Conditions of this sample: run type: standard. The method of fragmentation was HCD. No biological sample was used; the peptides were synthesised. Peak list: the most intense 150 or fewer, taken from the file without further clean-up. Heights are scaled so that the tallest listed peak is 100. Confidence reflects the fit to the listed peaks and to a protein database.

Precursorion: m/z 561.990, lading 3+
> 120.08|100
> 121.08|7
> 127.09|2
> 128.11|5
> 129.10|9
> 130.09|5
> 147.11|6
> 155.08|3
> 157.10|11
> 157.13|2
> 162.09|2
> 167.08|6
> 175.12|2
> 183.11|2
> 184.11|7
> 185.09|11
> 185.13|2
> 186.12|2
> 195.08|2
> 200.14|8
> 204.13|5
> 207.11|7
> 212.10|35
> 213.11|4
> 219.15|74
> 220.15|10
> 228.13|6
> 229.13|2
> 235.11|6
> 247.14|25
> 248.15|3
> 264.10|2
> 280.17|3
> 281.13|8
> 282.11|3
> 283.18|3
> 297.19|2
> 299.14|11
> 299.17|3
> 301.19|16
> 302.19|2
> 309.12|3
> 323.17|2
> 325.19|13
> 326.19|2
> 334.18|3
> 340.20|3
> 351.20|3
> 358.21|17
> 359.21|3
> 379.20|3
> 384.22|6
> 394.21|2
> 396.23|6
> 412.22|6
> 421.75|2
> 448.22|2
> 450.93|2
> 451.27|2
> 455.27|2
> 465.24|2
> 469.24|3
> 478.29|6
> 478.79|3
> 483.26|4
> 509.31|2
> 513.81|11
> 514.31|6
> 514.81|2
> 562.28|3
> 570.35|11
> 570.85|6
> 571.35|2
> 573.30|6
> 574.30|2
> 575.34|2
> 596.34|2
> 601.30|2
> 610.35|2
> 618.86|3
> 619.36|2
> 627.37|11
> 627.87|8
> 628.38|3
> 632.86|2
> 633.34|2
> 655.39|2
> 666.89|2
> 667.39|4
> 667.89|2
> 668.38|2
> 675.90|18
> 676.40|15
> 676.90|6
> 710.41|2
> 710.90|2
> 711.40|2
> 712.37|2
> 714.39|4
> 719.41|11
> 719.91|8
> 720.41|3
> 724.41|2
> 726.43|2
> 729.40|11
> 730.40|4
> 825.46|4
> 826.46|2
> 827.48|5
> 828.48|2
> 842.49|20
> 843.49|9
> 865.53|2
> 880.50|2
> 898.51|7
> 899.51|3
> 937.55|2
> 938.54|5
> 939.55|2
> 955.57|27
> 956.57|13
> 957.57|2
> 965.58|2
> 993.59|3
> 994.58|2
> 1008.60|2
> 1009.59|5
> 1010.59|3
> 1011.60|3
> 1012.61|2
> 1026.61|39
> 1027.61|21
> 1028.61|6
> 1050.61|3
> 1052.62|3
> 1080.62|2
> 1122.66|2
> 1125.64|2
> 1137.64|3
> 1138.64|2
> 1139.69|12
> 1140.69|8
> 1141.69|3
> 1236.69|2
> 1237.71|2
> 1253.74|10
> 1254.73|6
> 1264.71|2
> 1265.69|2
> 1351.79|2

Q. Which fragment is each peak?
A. y1 (147.11) | y2 (204.13) | y3 (301.19) | y4 (358.21) | y6 (573.30) | y8²⁺ (421.75) | y9²⁺ (478.29) | y10 (1026.61) | y10²⁺ (513.81) | y11 (1139.69) | y11²⁺ (570.35) | y12 (1253.74) | y12²⁺ (627.37) | y13²⁺ (675.90) | y13³⁺ (450.93) | y14²⁺ (719.41) | b2 (247.14) | b3 (334.18) | b8 (842.49) | b9 (955.57) | y1-H2O (129.10) | y1-NH3 (130.09) | y2-H2O (186.12) | y3-H2O (283.18) | y4-H2O (340.20) | y5-NH3 (469.24) | y10-H2O (1008.60) | y10-NH3 (1009.59) | y11-NH3 (1122.66) | y12-NH3²⁺ (618.86) | y13-H2O²⁺ (666.89) | y13-NH3²⁺ (667.39) | y14-H2O²⁺ (710.41) | y14-NH3²⁺ (710.90) | b2-H2O (229.13) | b7-NH3 (712.37) | b9-H2O (937.55) | b9-NH3 (938.54) | a2 (219.15) | int. GP-CO (127.09) | int. GP (155.08) | int. SP-CO (157.10) | int. LA-CO (157.13) | int. SP-H2O (167.08) | int. PN-CO (184.11) | int. SP (185.09) | int. LA (185.13) | int. NL-CO (200.14) | int. FS-CO (207.11) | int. PN (212.10) | int. NL (228.13) | int. FS (235.11) | int. SPN-H2O (281.13) | int. SPN (299.14) | int. NLA (299.17) | int. PNL (325.19) | int. PNLA (396.23) | int. SPNL (412.22) | int. PNLAL (509.31) | F immonium (120.08) | F immonium M+1 (121.08) | int. PN M+1 (213.11) | a2 M+1 (220.15) | b2 M+1 (248.15) | y3 M+1 (302.19) | int. PNL M+1 (326.19) | y4 M+1 (359.21) | y13³⁺ M+1 (451.27) | y9²⁺ M+1 (478.79) | y10²⁺ M+1 (514.31) | y10²⁺ M+2 (514.81) | y11²⁺ M+1 (570.85) | y11²⁺ M+2 (571.35) | y6 M+1 (574.30) | y12-NH3²⁺ M+1 (619.36) | y12²⁺ M+1 (627.87) | y12²⁺ M+2 (628.38) | y13-NH3²⁺ M+1 (667.89) | y13²⁺ M+1 (676.40) | y13²⁺ M+2 (676.90) | y14-NH3²⁺ M+1 (711.40) | y14²⁺ M+1 (719.91) | y14²⁺ M+2 (720.41) | b8 M+1 (843.49) | b9-NH3 M+1 (939.55) | b9 M+1 (956.57) | b9 M+2 (957.57) | y10-NH3 M+1 (1010.59) | y10-NH3 M+2 (1011.60) | y10-NH3 M+3 (1012.61) | y10 M+1 (1027.61) | y10 M+2 (1028.61) | y11 M+1 (1140.69) | y11 M+2 (1141.69) | y12 M+1 (1254.73)

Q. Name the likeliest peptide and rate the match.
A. {"VFSPNLALLRSQGPGK": "99%"}